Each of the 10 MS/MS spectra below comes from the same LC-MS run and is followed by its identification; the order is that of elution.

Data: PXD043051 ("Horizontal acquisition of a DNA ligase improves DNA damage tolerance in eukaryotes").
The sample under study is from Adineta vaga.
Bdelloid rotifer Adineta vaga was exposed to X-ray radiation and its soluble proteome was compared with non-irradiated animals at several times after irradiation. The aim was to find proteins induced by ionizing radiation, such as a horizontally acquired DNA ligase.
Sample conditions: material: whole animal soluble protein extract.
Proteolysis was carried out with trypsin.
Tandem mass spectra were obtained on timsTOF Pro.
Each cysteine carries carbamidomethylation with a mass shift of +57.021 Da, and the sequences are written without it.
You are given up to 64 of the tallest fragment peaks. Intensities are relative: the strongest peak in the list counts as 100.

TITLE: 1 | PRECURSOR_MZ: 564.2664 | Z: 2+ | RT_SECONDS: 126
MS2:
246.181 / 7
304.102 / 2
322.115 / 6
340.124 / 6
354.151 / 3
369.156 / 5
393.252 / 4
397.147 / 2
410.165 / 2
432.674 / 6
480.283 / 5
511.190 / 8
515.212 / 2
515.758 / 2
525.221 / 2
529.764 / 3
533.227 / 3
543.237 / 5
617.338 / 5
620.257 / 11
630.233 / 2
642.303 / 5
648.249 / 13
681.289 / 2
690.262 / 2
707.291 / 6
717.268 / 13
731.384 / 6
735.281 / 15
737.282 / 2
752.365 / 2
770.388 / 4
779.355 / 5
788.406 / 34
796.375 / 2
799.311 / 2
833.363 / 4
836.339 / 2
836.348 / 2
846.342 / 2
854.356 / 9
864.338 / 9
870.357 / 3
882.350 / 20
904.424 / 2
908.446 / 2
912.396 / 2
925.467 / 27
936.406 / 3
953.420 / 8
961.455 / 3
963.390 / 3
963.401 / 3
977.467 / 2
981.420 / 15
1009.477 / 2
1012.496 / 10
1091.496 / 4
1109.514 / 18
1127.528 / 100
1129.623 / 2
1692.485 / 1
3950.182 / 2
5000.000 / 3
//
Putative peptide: DSHGNHSFVK [99%]
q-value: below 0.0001
What each peak is: 246.18 y_2 | 322.12 b_3-18 | 340.12 b_3 | 393.25 y_3 | 397.15 b_4 | 432.67 b_8-18^2 | 480.28 y_4 | 511.19 b_5 | 617.34 y_5 | 620.26 a_6 | 630.23 b_6-18 | 648.25 b_6 | 707.29 a_7 | 717.27 b_7-18 | 731.38 y_6 | 735.28 b_7 | 770.39 y_7-18 | 788.41 y_7 | 854.36 a_8 | 864.34 b_8-18 | 882.35 b_8 | 908.45 y_8-17 | 925.47 y_8 | 953.42 a_9 | 963.40 b_9-18 | 981.42 b_9 | 1012.50 y_9 | 1127.53 precursor

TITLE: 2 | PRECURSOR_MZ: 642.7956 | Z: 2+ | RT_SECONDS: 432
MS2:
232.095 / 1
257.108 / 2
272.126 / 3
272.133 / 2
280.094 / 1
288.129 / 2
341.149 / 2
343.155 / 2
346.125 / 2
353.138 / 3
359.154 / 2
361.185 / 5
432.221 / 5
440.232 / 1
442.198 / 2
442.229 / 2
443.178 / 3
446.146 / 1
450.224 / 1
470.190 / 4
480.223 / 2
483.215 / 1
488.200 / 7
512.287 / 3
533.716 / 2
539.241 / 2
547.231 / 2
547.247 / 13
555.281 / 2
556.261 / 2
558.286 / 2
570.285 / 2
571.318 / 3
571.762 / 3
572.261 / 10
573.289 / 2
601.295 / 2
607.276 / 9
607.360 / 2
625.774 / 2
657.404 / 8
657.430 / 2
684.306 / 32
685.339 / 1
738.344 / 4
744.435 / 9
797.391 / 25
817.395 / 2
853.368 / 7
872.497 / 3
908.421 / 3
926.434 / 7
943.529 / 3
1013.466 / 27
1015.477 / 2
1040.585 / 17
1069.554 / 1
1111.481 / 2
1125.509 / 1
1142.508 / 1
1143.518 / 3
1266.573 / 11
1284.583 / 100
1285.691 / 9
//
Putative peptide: AAESELHDAADR [99%]
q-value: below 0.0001
What each peak is: 272.13 b_3 | 272.13 y_2-18 | 341.15 b_4-18 | 346.13 int(ESE) | 359.15 b_4 | 361.19 y_3 | 432.22 y_4 | 470.19 b_5-18 | 488.20 b_5 | 547.25 y_5 | 571.76 y_10^2 | 607.28 y_11^2 | 684.31 y_6 | 738.34 b_7 | 797.39 y_7 | 853.37 b_8 | 908.42 y_8-18 | 926.43 y_8 | 1013.47 y_9 | 1142.51 y_10 | 1284.58 precursor

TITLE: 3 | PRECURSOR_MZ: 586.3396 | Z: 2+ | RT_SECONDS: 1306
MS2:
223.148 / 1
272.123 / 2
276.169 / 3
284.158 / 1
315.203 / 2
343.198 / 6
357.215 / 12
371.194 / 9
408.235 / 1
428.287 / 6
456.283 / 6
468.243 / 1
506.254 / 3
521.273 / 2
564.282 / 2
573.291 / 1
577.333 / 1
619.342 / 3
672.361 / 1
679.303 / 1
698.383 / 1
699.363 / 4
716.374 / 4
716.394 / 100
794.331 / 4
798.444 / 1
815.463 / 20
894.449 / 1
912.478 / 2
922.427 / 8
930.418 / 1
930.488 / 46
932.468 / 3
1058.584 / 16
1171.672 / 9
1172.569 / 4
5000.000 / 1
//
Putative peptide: LKDVPITETR [99%]
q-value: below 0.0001
What each peak is: 276.17 y_2 | 343.20 int(KDV) | 357.22 b_3 | 408.24 y_7^2 | 428.29 a_4 | 456.28 b_4 | 506.25 y_4 | 577.33 precursor-18^2 | 619.34 y_5 | 698.38 y_6-18 | 699.36 y_6-17 | 716.39 y_6 | 798.44 y_7-17 | 815.46 y_7 | 912.48 y_8-18 | 930.49 y_8 | 1058.58 y_9 | 1171.67 precursor

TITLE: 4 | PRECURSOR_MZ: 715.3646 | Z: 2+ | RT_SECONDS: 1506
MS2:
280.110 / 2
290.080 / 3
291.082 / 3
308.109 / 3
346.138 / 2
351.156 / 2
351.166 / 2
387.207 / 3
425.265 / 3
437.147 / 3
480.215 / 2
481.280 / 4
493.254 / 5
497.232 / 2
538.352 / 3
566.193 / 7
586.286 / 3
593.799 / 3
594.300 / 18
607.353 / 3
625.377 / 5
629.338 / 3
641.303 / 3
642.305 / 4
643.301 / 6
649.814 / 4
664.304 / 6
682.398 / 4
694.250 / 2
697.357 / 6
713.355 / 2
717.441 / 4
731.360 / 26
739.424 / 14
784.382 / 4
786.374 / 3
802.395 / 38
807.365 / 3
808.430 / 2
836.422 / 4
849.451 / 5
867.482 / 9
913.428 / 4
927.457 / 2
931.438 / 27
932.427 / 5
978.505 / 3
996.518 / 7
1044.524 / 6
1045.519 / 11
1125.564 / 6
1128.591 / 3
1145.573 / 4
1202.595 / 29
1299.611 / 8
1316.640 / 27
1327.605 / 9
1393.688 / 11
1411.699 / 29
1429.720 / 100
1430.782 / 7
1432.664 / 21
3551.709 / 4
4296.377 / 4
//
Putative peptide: INGTLEAHTNGFR [99%]
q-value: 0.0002
What each peak is: 481.28 b_5-18 | 493.25 y_4 | 594.30 y_5 | 649.81 y_12-18^2 | 713.36 y_6-18 | 731.36 y_6 | 784.38 y_7-18 | 802.40 y_7 | 808.43 a_8 | 836.42 b_8 | 913.43 y_8-18 | 931.44 y_8 | 1044.52 y_9 | 1145.57 y_10 | 1202.60 y_11 | 1299.61 y_12-17 | 1316.64 y_12 | 1429.72 precursor

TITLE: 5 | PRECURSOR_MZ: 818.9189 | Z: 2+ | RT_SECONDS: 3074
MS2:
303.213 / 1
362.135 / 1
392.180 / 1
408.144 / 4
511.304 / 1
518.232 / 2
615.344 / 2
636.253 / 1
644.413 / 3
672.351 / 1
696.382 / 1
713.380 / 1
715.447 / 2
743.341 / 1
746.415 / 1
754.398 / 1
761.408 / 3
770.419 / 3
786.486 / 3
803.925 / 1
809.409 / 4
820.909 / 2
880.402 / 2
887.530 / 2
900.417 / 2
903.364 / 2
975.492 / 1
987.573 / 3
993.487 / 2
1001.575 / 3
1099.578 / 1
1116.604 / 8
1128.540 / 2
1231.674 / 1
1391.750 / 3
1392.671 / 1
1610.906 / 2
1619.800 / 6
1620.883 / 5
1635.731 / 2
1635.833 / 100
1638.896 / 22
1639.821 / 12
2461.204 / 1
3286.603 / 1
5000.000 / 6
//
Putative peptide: DEYIDNTAADIIKR [90%]
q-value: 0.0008
What each peak is: 303.21 y_2 | 408.14 b_3 | 615.34 y_11^2 | 636.25 b_5 | 644.41 y_5 | 715.45 y_6 | 761.41 y_13^2 | 786.49 y_7 | 887.53 y_8 | 1001.58 y_9 | 1099.58 y_10-17 | 1116.60 y_10

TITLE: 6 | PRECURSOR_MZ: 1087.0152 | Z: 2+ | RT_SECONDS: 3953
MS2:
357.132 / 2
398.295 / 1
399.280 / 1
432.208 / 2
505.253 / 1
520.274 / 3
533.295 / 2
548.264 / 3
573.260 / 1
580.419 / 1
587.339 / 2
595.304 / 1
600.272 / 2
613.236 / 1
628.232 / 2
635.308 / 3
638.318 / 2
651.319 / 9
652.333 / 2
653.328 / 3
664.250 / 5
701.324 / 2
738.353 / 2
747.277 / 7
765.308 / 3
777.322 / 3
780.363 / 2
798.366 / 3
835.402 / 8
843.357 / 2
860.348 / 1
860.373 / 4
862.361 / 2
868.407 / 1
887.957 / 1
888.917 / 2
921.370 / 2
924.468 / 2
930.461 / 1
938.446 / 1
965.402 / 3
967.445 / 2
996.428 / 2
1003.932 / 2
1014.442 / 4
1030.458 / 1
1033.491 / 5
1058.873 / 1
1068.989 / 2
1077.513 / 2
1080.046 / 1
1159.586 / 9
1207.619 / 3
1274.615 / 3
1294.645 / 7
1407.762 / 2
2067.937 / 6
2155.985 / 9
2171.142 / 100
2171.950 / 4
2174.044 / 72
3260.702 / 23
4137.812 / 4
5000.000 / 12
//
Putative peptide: EAALYSYTDPNLPSPPYM[Oxidation]K [90%]
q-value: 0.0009
What each peak is: 548.26 b_5 | 635.31 b_6 | 651.32 y_5 | 738.35 y_6 | 780.36 b_7-18 | 798.37 b_7 | 835.40 y_7 | 996.43 b_9-18 | 1014.44 b_9 | 1159.59 y_10 | 1274.62 y_11

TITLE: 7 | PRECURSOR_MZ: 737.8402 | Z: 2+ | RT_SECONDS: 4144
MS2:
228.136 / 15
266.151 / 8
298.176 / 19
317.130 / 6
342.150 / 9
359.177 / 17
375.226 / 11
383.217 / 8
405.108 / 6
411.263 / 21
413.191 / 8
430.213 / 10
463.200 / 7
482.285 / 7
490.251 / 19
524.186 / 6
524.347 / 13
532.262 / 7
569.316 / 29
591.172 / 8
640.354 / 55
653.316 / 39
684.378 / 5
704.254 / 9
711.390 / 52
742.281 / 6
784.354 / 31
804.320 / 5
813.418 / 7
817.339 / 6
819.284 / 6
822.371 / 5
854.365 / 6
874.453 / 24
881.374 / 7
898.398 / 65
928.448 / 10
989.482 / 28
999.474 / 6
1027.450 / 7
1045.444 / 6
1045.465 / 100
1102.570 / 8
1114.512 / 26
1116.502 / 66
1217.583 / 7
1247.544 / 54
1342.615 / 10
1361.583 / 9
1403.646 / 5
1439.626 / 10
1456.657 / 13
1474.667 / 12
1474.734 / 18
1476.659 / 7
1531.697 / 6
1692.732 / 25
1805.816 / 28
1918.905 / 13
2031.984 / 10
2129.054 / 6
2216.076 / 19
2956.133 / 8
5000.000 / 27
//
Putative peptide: LNMAFNMYDIDK [99%]
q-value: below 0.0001
What each peak is: 228.14 b_2 | 317.13 int(NMA) | 342.15 b_3-17 | 359.18 b_3 | 375.23 y_3 | 413.19 b_4-17 | 430.21 b_4 | 490.25 y_4 | 653.32 y_5 | 784.35 y_6 | 822.37 b_7 | 881.37 y_7-17 | 898.40 y_7 | 1027.45 y_8-18 | 1045.47 y_8 | 1116.50 y_9 | 1247.54 y_10 | 1361.58 y_11 | 1474.67 precursor

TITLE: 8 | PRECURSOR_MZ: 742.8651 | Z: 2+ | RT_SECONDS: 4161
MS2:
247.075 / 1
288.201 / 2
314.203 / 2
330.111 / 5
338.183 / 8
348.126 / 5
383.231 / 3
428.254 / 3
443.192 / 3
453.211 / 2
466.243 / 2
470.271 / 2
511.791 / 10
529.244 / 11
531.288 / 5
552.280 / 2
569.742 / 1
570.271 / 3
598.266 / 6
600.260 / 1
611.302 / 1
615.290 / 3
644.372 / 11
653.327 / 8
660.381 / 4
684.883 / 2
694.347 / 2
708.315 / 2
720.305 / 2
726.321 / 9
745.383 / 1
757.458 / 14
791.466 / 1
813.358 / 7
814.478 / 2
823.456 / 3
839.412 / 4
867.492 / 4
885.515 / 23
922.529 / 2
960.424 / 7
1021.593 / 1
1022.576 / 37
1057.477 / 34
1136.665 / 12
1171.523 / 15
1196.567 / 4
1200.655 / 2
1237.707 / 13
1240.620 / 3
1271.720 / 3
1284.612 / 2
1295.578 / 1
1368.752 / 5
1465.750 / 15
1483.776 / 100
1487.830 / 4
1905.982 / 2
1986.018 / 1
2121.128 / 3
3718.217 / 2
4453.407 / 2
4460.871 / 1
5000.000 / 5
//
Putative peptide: SILNPFCTVDYR [99%]
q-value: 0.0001
What each peak is: 338.18 y_2 | 428.25 b_4 | 453.21 y_3 | 529.24 y_8^2 | 552.28 y_4 | 653.33 y_5 | 720.31 int(PFCTVD) | 813.36 y_6 | 960.42 y_7 | 1057.48 y_8 | 1171.52 y_9 | 1284.61 y_10
Probably mixed in: DMTIHQILNEIR (2+, m/z 741.89): 247.08 b_2 | 348.13 b_3 | 531.29 y_4 | 598.27 b_5 | 644.37 y_5 | 726.32 b_6 | 757.46 y_6 | 839.41 b_7 | 885.52 y_7 | 1022.58 y_8

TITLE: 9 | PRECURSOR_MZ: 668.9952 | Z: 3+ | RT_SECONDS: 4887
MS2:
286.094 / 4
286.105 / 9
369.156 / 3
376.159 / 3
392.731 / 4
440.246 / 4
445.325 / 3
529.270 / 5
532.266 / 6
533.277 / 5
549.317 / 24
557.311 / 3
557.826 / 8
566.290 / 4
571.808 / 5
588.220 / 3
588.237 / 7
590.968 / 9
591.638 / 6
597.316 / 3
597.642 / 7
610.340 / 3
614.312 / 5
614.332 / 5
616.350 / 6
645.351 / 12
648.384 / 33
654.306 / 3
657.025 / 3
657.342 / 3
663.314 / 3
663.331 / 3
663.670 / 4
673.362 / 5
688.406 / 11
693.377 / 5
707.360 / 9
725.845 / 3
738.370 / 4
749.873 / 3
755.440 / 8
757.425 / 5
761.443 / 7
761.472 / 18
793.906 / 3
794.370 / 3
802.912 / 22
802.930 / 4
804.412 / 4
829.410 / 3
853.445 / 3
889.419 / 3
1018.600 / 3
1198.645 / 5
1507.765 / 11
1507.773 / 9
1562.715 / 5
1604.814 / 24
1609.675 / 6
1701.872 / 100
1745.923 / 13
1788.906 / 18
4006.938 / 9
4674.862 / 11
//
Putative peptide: DTSPPYDDLKDIIEAAGGK [90%]
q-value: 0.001
What each peak is: 286.11 b_3-18 | 532.27 y_6 | 549.32 y_11-17^2 | 557.83 y_11^2 | 645.35 y_7 | 663.31 precursor-17^3 | 793.91 y_15-18^2 | 802.91 y_15^2 | 1507.77 y_14 | 1604.81 y_15 | 1701.87 y_16 | 1788.91 y_17

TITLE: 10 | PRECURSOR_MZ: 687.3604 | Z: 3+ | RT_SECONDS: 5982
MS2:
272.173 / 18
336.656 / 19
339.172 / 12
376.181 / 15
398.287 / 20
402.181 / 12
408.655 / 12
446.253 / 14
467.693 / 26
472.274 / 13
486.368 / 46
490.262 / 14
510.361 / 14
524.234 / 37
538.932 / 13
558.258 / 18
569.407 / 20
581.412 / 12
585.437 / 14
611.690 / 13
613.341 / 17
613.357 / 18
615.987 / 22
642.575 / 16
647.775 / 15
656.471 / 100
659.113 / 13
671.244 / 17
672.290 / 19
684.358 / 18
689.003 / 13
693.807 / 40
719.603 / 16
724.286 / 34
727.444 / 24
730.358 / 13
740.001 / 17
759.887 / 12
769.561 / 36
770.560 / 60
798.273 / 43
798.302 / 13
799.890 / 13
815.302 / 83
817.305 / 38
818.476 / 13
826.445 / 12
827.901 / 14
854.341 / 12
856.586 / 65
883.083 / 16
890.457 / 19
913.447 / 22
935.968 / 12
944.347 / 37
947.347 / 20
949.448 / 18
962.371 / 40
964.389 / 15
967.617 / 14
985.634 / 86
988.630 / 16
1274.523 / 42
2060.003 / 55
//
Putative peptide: [Gln->pyro-Glu]-QKDGENCFIESLAVLLLK [90%]
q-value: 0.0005
What each peak is: 486.37 y_4 | 585.44 y_5 | 656.47 y_6 | 693.81 b_12-18^2 | 769.56 y_7 | 798.27 b_7-17 | 815.30 b_7 | 856.59 y_8 | 962.37 b_8 | 967.62 y_9-18 | 985.63 y_9